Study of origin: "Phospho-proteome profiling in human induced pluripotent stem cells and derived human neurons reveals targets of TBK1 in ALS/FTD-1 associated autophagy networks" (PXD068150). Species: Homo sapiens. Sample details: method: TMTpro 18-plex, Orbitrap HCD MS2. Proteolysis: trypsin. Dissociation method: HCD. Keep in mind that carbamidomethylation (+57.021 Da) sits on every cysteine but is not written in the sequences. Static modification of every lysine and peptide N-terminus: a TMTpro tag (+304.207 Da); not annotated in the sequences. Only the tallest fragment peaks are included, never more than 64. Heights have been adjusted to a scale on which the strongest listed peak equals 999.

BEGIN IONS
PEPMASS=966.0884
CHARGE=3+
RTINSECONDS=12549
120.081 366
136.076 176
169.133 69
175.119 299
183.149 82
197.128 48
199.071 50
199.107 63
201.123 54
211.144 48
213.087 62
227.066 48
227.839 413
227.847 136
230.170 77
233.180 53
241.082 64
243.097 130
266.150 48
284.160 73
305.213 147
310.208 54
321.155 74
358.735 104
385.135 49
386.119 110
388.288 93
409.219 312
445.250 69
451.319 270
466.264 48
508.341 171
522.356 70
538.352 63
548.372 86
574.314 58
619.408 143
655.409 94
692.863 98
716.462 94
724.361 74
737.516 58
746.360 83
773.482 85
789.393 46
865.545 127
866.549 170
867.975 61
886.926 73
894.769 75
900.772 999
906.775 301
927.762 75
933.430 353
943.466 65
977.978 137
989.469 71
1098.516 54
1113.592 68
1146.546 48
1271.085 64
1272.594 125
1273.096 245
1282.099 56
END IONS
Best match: AES(ph)GDS(ph)LGSEDRDLLYSIDAYR
How sure: 90%
Molecular formula: C110[13C]7H185N29[15N]2O50P2 | Calculated mass: 2895.2537 Da | Matched intensity: 25% | Backbone bonds with an ion: 7 of 21 | From protein: Anillin (ANLN, Q9NQW6) | Protein positions: 656-677 | Measured neutral mass: 2895.243 Da | Order not fixed by the main ion series: A1-S6, G8-D11, R12-D13, L14-Y16, S17-D19, A20-Y21
Marked peaks:
136.08  immonium Y
175.12  y1
305.21  tag ion
321.16  y2-NH3
409.22  y3
574.31  b3-H3PO4
692.86  y11++
724.36  y6
746.36  b5-H3PO4
886.93  y15++
933.43  precursor-H3PO4+++
943.47  y16++
977.98  y17-H3PO4++
1113.59  y9